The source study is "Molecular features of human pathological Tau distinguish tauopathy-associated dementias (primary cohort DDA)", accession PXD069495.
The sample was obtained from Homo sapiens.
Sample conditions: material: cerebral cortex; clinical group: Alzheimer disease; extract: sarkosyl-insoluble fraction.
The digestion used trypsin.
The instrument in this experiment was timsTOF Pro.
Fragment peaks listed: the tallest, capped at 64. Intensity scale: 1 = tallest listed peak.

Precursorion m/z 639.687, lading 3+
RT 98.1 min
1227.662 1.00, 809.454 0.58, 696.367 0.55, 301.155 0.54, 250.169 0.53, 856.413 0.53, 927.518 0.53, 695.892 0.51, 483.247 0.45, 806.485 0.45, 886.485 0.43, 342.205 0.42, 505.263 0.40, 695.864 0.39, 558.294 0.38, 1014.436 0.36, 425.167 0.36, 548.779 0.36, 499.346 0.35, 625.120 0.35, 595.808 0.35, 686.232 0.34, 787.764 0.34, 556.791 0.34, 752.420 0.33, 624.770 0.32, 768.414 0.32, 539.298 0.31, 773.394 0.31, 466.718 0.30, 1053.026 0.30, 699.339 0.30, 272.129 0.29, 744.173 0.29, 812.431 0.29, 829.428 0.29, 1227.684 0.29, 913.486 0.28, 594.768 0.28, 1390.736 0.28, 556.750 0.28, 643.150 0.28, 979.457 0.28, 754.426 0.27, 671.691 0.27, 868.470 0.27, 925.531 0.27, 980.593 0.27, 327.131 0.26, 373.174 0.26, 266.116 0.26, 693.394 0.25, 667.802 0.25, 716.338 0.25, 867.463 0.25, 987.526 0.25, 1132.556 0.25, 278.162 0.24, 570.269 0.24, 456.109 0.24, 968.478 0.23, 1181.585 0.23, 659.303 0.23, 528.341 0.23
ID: GKDILYIGDHIFGDILK
Probability correct: 90%
Chemical formula: C90H141N21O25
Monoisotopic mass: 1916.0407 Da
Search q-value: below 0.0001
Protein match: Cytosolic purine 5'-nucleotidase (NT5C2, P49902)
Protein's organism: Homo sapiens
Fragment matches: {"b3+": 301.155, "b10++": 556.791, "y12++": 695.864, "y12++ M+1": 696.367, "y13++": 752.420, "b15++": 829.428, "y8-NH3+": 925.531, "y11+": 1227.662, "y12+": 1390.736}